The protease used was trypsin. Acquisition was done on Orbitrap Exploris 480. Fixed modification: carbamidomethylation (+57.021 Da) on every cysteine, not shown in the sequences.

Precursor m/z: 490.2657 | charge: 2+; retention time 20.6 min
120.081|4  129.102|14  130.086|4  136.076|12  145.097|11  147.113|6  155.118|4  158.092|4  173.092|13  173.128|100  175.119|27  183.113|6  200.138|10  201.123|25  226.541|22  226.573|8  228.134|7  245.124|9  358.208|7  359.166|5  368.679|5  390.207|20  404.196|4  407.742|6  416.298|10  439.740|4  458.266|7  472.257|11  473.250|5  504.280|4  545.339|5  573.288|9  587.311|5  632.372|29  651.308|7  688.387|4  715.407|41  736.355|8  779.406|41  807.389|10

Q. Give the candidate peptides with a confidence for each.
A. {"TVM(ox)SEIRK": "firm"}

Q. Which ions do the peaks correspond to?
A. 147.113 is y1 +K | 416.298 is y3 +IR | 545.339 is y4 +E | 632.372 is y5 +S | 779.406 is y6 +M(ox) | 390.207 is y6^2+ | 439.740 is y7^2+ +V | 201.123 is b2 +TV | 129.102 is y1-18 | 130.086 is y1-17 | 715.407 is y6-64 | 358.208 is y6-64^2+ | 407.742 is y7-64^2+ | 183.113 is b2-18 | 173.128 is a2 | 458.266 is precursor-64^2+

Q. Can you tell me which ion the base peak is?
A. m/z 173.128, ion a2, the first 2 residues (TV), charge 1+, minus CO.

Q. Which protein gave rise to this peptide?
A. Pyridoxal 5'-phosphate synthase subunit PdxS (pdxS, A0ABX5QT63), residues 165 to 172.